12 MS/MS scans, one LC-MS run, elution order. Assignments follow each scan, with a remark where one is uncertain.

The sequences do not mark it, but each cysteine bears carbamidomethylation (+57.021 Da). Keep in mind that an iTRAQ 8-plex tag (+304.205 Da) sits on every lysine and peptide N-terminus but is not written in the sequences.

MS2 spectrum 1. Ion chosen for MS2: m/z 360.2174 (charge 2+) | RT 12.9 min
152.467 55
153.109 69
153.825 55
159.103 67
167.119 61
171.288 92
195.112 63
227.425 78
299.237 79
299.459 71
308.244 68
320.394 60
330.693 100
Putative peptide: no reliable match

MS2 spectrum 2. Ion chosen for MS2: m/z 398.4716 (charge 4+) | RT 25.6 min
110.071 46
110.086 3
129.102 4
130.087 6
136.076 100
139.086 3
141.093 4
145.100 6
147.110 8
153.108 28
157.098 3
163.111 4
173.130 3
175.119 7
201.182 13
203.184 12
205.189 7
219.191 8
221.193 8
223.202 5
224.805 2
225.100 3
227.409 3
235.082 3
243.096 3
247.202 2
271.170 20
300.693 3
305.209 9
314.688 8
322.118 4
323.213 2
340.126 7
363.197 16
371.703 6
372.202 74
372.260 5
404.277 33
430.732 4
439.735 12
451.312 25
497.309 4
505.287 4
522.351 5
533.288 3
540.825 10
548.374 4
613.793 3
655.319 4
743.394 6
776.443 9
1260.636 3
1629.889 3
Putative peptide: VHSDYYAK (confidence 85%)
Assigned peaks: Imm-H (110.071), Imm-Y (136.076), b2^2+ (271.170), tag ion (305.209), b3^2+ (314.688), b4-H2O^2+ (363.197), b4^2+ (372.202), b1 (404.277), y1 (451.312), y2 (522.351), b4 (743.394)

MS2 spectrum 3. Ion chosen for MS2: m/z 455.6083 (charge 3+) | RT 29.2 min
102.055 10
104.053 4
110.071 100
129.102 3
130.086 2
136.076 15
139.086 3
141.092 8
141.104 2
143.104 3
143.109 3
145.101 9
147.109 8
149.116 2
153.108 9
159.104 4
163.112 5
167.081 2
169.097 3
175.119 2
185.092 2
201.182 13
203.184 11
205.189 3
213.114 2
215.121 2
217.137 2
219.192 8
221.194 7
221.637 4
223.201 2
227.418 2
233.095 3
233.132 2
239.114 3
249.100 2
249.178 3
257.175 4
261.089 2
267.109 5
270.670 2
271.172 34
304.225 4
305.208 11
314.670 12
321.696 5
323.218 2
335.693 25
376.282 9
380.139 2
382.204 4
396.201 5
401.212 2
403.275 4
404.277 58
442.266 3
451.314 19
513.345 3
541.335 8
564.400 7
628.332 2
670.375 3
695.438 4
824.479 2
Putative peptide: unknown

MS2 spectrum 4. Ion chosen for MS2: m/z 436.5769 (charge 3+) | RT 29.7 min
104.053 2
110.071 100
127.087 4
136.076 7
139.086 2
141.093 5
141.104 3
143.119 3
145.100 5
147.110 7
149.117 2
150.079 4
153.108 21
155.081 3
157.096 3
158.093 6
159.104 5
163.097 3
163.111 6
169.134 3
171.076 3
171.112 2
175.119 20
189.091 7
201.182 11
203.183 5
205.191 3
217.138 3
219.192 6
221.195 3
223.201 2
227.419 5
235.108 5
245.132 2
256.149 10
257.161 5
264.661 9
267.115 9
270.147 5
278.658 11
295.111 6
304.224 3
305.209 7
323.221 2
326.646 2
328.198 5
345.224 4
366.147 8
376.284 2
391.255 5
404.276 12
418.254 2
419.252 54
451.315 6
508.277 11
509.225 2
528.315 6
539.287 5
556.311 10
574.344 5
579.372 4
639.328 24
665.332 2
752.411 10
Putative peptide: NHLMYAVR (confidence 65%)
Assigned peaks: Imm-M (104.053), Imm-H (110.071), Imm-Y (136.076), internal-AV-CO (143.119), y1-NH3 (158.093), internal-AV (171.112), y1 (175.119), internal-LM-CO (217.138), internal-YA (235.108), internal-LM (245.132), y2-NH3 (257.161), internal-MY-CO (267.115), b2-NH3^2+ (270.147), b2^2+ (278.658), internal-MY (295.111), y3-NH3 (328.198), y3 (345.224), internal-MYA (366.147), a1 (391.255), b1 (419.252), a2 (528.315), b2-NH3 (539.287), b2 (556.311), y5 (639.328), y6 (752.411)

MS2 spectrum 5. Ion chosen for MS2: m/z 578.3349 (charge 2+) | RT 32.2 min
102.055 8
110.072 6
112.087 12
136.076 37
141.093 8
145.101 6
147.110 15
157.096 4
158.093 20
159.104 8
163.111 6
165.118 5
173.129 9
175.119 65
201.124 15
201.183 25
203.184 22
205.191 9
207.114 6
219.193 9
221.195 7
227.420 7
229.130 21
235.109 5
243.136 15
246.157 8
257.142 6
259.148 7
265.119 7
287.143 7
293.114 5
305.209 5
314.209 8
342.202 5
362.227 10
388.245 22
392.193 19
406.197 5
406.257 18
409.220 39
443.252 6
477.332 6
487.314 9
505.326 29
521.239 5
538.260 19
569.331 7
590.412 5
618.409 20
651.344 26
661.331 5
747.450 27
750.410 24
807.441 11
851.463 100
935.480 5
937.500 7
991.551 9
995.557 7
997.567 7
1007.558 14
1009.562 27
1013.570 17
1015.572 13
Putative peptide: TVIEYAR (confidence 90%)
Assigned peaks: Imm-E (102.055), Imm-R-NH3 (112.087), Imm-Y (136.076), y1-NH3 (158.093), y1 (175.119), internal-YA-CO (207.114), y2-NH3 (229.130), internal-YA (235.109), y2 (246.157), internal-EY-CO (265.119), internal-EY (293.114), tag ion (305.209), internal-VIE (342.202), y3-NH3 (392.193), internal-IEY (406.197), b1 (406.257), y3 (409.220), a2 (477.332), b2-H2O (487.314), b2 (505.326), y4-NH3 (521.239), y4 (538.260), prec-H2O^2+ (569.331), a3 (590.412), b3 (618.409), y5 (651.344), b4 (747.450), y6 (750.410)

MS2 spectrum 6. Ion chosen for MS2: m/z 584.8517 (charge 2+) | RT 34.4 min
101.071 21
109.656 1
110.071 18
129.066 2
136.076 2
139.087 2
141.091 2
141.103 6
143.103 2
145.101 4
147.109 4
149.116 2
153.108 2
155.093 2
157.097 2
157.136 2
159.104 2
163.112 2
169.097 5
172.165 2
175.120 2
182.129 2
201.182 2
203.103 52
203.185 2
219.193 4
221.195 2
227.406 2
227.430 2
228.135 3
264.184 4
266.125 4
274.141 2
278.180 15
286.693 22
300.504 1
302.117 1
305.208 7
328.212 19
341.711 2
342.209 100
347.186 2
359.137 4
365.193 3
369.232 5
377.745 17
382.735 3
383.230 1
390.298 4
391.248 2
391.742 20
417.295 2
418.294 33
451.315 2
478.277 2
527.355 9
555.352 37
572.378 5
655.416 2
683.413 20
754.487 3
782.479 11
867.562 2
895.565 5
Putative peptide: none found

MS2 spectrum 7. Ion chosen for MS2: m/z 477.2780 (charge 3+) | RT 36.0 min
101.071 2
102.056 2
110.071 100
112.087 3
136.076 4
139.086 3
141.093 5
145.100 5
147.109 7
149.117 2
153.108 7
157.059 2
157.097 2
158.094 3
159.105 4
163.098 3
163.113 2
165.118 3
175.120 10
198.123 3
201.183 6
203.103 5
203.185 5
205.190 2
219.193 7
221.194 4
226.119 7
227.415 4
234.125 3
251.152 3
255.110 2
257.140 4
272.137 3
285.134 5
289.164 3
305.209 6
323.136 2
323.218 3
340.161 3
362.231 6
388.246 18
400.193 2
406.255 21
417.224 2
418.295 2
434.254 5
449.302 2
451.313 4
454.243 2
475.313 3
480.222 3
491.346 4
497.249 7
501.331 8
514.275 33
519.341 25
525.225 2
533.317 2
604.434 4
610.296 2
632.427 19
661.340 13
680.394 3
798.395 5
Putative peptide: TILHFPQNR (confidence 99%)
Assigned peaks: Imm-Q (101.071), Imm-H (110.071), Imm-R-NH3 (112.087), y1-NH3 (158.094), y1 (175.120), internal-PQ-CO (198.123), internal-PQ (226.119), internal-LH (251.152), internal-HF-CO (257.140), y2-NH3 (272.137), internal-HF (285.134), y2 (289.164), tag ion (305.209), internal-PQN (340.161), y3-NH3 (400.193), b1 (406.255), y3 (417.224), a2 (491.346), y4-NH3 (497.249), b2-H2O (501.331), y4 (514.275), b2 (519.341), a3 (604.434), b3 (632.427), y5 (661.340), y6 (798.395)

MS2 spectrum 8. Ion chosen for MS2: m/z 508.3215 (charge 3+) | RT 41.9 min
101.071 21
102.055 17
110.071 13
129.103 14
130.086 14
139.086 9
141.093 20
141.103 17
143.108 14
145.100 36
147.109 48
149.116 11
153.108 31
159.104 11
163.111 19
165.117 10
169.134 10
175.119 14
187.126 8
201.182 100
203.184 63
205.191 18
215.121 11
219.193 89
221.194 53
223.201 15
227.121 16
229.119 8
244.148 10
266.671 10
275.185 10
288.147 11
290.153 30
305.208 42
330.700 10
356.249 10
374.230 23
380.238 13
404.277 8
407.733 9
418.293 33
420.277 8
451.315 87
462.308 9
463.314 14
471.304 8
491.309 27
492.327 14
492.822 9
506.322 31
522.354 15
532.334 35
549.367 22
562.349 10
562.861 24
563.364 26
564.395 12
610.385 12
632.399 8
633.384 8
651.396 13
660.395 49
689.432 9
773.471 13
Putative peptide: LNQLVEAK (confidence 90%)
Assigned peaks: Imm-Q (101.071), Imm-E (102.055), tag ion (305.208), b1 (418.293), y1 (451.315), y2 (522.354), b2 (532.334), a3 (632.399), y3-H2O (633.384), y3 (651.396), b3 (660.395), b4 (773.471)

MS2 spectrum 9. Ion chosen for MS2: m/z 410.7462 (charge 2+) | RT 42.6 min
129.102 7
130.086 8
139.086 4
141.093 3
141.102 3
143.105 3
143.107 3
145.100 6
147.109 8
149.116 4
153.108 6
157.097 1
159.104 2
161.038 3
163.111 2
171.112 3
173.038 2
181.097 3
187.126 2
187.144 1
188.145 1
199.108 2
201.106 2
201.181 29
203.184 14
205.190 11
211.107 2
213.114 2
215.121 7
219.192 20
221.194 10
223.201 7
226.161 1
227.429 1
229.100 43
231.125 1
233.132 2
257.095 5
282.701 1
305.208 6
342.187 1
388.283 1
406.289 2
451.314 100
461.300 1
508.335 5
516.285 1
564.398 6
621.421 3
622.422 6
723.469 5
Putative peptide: unidentified

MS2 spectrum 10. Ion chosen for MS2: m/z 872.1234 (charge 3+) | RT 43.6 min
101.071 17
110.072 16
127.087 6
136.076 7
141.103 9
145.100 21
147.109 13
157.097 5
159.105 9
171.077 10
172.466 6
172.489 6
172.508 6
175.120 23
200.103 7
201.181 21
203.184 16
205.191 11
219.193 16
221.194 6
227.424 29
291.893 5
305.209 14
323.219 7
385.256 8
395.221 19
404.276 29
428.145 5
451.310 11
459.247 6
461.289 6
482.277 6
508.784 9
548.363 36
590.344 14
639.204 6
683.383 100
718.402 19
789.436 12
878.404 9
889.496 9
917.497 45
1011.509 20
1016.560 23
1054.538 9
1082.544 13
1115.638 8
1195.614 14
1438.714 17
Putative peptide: none found

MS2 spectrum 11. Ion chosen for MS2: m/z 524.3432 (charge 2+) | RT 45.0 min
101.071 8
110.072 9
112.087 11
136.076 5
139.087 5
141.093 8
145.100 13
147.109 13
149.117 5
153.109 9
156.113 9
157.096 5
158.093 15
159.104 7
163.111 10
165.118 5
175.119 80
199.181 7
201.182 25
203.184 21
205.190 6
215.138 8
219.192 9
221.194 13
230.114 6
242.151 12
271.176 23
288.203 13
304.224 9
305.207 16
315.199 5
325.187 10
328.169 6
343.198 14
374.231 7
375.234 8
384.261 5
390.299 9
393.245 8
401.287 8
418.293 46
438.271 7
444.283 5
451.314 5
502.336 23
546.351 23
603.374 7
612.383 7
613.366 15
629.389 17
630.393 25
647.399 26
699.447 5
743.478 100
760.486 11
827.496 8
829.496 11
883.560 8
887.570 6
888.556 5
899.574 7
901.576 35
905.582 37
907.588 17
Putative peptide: LGATLLR (confidence 60%)
Assigned peaks: Imm-R-NH3 (112.087), y1-NH3 (158.093), y1 (175.119), internal-GAT (230.114), y2-NH3 (271.176), y2 (288.203), internal-GATL (343.198), y3-NH3 (384.261), a1 (390.299), y3 (401.287), b1 (418.293), y4 (502.336), b3 (546.351), y6-H2O (612.383), y6-NH3 (613.366), b4-H2O (629.389), y6 (630.393), b4 (647.399), b5 (760.486)

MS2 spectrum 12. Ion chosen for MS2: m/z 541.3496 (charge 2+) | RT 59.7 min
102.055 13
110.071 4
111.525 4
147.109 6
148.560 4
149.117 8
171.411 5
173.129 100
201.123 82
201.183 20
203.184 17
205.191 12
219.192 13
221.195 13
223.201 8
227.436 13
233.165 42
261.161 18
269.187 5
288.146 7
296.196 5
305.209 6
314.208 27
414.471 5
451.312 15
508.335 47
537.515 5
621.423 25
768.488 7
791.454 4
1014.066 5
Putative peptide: unknown

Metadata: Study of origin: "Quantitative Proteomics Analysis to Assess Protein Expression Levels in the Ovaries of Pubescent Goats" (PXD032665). In terms of species, the sample is from Capra hircus. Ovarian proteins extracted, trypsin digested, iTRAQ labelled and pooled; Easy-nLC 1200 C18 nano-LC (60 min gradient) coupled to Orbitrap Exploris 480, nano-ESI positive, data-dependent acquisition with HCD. Recorded for this sample: strain: Anhui white goat; material: ovary; itraq mix: prepubertal and pubertal ovaries. Protein digestion was performed with trypsin.